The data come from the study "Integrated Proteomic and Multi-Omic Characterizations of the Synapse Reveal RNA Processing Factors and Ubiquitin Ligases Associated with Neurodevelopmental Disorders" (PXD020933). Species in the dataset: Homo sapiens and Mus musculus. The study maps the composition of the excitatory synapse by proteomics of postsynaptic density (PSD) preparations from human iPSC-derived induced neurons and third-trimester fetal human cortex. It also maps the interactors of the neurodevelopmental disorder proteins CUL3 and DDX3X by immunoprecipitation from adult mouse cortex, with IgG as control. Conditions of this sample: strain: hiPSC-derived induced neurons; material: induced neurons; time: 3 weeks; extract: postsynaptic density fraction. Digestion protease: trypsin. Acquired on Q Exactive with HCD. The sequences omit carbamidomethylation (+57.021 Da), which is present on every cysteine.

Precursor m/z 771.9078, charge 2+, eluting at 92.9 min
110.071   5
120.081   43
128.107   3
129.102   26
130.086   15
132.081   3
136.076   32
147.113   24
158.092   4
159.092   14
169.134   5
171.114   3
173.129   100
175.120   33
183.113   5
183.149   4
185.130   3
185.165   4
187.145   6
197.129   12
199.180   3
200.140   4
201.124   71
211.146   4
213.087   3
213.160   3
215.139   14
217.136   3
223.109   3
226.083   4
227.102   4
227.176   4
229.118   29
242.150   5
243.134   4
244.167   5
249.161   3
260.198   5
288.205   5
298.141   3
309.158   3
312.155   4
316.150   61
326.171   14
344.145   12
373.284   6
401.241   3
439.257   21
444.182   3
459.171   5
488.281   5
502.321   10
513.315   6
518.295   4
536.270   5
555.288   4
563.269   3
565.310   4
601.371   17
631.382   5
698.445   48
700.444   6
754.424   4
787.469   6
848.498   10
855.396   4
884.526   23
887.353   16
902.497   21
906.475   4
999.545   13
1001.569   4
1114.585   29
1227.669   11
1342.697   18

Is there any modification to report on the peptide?
None.

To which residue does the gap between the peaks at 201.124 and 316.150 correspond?
Peak-to-peak difference 115.026; matches aspartate (D), residue mass 115.027.

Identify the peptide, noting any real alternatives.
  SLDLDDWPVELIK [99%]

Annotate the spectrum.
129.102 -> y1-H2O, 130.086 -> y1-NH3, 147.113 -> y1, 159.092 -> immonium W, 169.134 -> int. PV-CO, 173.129 -> a2, 183.113 -> b2-H2O, 197.129 -> int. PV, 199.180 -> int. LI-CO, 201.124 -> b2, 215.139 -> int. EL-CO, 227.176 -> int. LI, 229.118 -> int. LD, 243.134 -> int. EL, 260.198 -> y2, 298.141 -> b3-H2O, 316.150 -> b3, 326.171 -> int. PVE, 344.145 -> int. DLD, 373.284 -> y3, 439.257 -> int. PVEL, 459.171 -> int. DLDD, 502.321 -> y4, 698.445 -> y6, 884.526 -> y7, 999.545 -> y8, 1114.585 -> y9, 1227.669 -> y10, 1342.697 -> y11